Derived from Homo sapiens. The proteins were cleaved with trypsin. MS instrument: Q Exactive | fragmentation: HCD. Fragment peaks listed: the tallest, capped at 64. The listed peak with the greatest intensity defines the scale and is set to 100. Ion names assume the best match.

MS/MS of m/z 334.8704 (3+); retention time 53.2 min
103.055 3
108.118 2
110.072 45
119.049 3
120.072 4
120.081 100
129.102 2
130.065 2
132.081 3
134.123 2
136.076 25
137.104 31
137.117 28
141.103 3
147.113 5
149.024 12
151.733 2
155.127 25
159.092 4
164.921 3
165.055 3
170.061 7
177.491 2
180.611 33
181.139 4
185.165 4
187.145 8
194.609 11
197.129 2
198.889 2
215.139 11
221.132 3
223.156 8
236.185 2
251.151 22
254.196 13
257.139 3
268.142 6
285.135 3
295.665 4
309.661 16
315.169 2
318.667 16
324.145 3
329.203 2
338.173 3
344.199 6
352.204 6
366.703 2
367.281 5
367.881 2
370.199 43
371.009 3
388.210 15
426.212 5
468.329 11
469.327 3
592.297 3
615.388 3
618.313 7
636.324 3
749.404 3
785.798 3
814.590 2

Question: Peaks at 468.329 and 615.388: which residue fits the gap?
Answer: The gap amounts to 147.059; the matching residue is phenylalanine (F) at residue mass 147.068.

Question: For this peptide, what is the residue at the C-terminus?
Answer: K, lysine.

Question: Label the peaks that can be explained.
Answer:
| m/z | ion |
|---|---|
| 110.072 | immonium H |
| 120.081 | immonium F |
| 137.117 | y1-H2O |
| 155.127 | y1 |
| 187.145 | internal TL-CO |
| 194.609 | b3(2+) |
| 197.129 | internal TL-H2O |
| 215.139 | internal TL |
| 223.156 | a2 |
| 236.185 | y2-H2O |
| 251.151 | b2 |
| 254.196 | y2 |
| 257.139 | internal HF-CO |
| 268.142 | b4(2+) |
| 285.135 | internal HF |
| 309.661 | b5-H2O(2+) |
| 318.667 | b5(2+) |
| 367.281 | y3 |
| 370.199 | b3-H2O |
| 388.210 | b3 |
| 468.329 | y4 |
| 615.388 | y5 |
| 618.313 | b5-H2O |
| 636.324 | b5 |
| 749.404 | b6 |

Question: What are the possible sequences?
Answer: HLHFTLVK[Label:13C(6)15N(2)] [99%]

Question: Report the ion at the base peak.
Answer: m/z 120.081 is labelled immonium F, which refers to the immonium ion of phenylalanine.

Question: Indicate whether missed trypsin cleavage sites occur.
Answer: Missed cleavages: none.

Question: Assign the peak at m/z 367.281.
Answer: m/z 367.281 is identified as y3, representing the last 3 residues (LVK), charge 1+.